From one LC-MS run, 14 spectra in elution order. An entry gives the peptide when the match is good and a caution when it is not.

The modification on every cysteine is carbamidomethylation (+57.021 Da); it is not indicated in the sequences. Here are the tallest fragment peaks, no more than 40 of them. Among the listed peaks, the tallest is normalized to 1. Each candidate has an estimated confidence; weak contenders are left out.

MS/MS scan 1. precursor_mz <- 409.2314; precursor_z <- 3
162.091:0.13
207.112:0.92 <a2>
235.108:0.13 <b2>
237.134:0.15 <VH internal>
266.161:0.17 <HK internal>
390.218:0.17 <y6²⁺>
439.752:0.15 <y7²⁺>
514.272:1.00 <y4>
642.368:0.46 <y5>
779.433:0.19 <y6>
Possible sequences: {"SFIVHKPNQR": "very strong"}
Termini: one end was not made by the enzyme

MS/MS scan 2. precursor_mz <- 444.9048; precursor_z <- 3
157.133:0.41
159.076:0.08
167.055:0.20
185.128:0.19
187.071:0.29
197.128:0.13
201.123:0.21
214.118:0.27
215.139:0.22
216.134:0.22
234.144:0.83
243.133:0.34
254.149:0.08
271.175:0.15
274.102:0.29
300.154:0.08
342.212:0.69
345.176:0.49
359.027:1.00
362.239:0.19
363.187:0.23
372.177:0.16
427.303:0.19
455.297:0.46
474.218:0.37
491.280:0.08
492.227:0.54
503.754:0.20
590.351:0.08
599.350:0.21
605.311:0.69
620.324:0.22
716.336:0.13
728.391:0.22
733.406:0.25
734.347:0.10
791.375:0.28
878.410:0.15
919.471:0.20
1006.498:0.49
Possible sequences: no reliable match

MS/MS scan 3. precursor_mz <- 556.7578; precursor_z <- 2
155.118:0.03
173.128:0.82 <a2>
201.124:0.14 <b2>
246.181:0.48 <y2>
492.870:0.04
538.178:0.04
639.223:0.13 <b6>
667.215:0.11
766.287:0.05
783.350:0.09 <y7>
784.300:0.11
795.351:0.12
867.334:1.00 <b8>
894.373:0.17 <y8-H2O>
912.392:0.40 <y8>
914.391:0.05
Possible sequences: {"TVEGDDIDVK and a sodium ion in place of a proton (+21.982 Da), position not fixed by the fragments": "weak"}

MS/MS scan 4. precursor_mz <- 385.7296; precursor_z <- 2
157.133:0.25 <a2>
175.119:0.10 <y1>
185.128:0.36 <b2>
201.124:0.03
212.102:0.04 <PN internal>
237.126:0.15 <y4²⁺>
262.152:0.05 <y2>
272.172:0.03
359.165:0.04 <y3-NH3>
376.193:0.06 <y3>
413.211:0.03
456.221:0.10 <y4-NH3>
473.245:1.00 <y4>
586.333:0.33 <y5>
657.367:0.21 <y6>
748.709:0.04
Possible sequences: {"LALPNSR": "very strong"}

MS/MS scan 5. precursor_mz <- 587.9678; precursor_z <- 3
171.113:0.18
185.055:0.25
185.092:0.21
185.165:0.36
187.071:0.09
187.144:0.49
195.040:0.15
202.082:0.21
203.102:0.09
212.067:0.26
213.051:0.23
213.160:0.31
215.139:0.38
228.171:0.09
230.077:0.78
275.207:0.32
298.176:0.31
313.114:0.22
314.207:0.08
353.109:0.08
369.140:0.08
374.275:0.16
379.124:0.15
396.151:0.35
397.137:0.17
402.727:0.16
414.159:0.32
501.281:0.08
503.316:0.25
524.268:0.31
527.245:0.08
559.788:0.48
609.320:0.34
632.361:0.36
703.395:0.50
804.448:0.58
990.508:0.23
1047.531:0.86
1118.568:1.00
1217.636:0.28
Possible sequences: no confident match

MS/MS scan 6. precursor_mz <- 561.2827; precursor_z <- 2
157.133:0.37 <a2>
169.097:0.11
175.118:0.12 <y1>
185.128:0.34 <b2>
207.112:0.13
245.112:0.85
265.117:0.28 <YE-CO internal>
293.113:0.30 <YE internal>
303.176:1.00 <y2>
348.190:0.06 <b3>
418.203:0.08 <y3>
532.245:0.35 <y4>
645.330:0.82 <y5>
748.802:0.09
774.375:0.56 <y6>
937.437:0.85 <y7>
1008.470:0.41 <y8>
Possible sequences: {"LAYEINN(+0.98)QR": "strong"}

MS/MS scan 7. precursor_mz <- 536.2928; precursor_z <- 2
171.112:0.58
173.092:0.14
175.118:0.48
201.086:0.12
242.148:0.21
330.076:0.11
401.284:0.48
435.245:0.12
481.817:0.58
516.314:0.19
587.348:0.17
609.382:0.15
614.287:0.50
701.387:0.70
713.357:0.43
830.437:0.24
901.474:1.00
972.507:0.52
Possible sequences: no peptide assigned

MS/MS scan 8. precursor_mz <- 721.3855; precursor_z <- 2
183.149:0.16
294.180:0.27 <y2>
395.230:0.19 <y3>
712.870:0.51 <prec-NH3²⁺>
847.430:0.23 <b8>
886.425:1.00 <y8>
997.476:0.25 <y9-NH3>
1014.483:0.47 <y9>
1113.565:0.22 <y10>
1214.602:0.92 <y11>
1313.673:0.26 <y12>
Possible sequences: {"KVTVQPGDTVTFK with a sodium ion in place of a proton (+21.982 Da) (unlocalised)": "strong"}

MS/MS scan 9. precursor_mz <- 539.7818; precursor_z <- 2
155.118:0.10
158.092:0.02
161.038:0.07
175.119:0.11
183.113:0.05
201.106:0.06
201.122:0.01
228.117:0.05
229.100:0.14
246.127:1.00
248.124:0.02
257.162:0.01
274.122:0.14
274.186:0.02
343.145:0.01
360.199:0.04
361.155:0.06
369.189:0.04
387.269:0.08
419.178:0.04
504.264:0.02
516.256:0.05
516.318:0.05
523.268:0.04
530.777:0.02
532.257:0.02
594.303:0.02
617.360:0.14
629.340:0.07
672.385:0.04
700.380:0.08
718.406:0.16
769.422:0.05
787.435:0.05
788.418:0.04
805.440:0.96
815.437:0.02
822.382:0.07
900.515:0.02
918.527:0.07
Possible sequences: unknown

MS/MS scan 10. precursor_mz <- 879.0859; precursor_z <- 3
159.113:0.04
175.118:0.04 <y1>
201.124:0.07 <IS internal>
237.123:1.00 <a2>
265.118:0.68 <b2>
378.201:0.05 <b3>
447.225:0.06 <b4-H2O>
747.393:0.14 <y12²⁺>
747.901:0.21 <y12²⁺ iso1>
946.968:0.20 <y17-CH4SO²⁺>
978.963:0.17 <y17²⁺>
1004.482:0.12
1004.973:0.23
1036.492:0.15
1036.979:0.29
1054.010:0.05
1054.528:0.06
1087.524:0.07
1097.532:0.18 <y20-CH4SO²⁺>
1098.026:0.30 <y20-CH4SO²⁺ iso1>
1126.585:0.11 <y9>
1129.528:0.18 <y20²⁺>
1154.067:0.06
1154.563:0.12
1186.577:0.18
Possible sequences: {"TYISVDGGM(+15.99)SDNPRPITYQSVYR": "weak"}

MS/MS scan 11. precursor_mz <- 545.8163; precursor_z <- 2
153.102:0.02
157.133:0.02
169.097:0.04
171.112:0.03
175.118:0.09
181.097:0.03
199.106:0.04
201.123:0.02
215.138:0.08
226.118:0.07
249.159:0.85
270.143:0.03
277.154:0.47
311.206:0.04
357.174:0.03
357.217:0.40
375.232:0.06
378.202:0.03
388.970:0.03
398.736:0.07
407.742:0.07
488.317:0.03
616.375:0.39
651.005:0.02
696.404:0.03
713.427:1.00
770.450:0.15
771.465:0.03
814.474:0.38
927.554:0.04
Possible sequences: unknown

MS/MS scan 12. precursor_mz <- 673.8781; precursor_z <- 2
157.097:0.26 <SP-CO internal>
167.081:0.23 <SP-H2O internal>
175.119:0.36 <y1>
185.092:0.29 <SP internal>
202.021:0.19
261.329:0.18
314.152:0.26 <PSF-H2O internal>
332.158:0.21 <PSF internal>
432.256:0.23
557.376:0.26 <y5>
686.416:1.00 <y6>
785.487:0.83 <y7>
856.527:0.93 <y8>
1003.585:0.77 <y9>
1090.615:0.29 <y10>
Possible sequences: {"ASPSFAVEVLGLR isolated at M+1": "very strong"}

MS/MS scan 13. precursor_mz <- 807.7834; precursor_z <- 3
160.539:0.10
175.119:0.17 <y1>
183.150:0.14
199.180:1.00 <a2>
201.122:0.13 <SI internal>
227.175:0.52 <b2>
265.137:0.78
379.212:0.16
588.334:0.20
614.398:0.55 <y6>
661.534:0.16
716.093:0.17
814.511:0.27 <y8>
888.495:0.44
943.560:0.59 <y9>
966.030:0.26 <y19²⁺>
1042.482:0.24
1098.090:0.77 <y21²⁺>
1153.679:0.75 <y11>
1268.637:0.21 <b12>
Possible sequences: {"LITYGVLAGDKDPIESIGLIGVR with a sodium ion in place of a proton (+21.982 Da); the site is not settled": "weak"}

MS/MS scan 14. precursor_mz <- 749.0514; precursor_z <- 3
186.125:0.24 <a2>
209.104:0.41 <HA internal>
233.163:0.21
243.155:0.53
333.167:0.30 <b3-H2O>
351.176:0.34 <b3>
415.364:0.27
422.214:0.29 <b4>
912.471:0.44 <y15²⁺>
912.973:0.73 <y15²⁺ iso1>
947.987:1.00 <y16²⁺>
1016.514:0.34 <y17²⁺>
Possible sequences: {"NVHAAYTLEDFVQSLERPR": "weak"}

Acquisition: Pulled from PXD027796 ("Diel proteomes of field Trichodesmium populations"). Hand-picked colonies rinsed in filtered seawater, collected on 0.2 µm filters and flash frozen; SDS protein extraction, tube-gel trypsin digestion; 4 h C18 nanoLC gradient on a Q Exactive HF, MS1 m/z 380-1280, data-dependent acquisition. Conditions of this sample: organism: Trichodesmium; material: colonies of mixed morphology; setting: open ocean surface, subtropical Atlantic; extract: SDS protein extract, tryptic digest. The peptides result from digestion with trypsin. Analysis was carried out on Q Exactive HF.